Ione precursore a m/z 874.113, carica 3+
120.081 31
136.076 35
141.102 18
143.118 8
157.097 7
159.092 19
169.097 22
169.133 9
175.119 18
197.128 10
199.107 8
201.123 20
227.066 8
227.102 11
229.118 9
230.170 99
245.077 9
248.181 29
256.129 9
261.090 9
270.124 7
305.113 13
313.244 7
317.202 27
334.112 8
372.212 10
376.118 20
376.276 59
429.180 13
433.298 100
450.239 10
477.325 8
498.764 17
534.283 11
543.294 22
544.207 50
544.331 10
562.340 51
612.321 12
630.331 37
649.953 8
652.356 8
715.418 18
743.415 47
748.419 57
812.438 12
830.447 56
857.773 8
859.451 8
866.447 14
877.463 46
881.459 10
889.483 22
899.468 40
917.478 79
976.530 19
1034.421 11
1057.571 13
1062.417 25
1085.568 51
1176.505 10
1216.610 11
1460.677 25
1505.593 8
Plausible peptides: {"(tmt)-SPESLSSPAMEDLAVEWEGK(tmt)": 0.99}
Formula: C109[13C]8H184N24[15N]2O39S; Calculated monoisotopic mass: 2619.3144 Da; Intensity explained: 77%; Cleavages seen: 15 of 19; Measured neutral mass: 2619.317 Da
Fragment assignments: 141.102 = internal PA-CO | 159.092 = Imm-W | 169.097 = internal PA | 199.107 = internal PE-CO | 201.123 = internal SL | 227.066 = internal ED-H2O | 227.102 = internal PE | 229.118 = internal DL | 230.170 = tag ion | 245.077 = internal ED | 256.129 = internal SPA | 261.090 = internal ME | 317.202 = b1 | 376.118 = internal MED | 376.276 = y1 | 429.180 = internal PAME | 433.298 = y2 | 543.294 = b3 | 544.207 = internal PAMED | 544.331 = y3-H2O | 562.340 = y3 | 612.321 = b4-H2O | 630.331 = b4 | 715.418 = a5 | 743.415 = b5 | 748.419 = y4 | 812.438 = b6-H2O | 830.447 = b6 | 859.451 = y5-H2O | 877.463 = y5 | 889.483 = a7 | 899.468 = b7-H2O | 917.478 = b7 | 976.530 = y6 | 1057.571 = a9 | 1085.568 = b9 | 1216.610 = b10 | 1460.677 = b12

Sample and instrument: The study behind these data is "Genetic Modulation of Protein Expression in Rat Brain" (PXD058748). Taxon: Rattus norvegicus. The sample: material: whole brain. Proteins were subjected to digestion with trypsin. For these measurements the instrument was Orbitrap Fusion and fragmentation was done by HCD.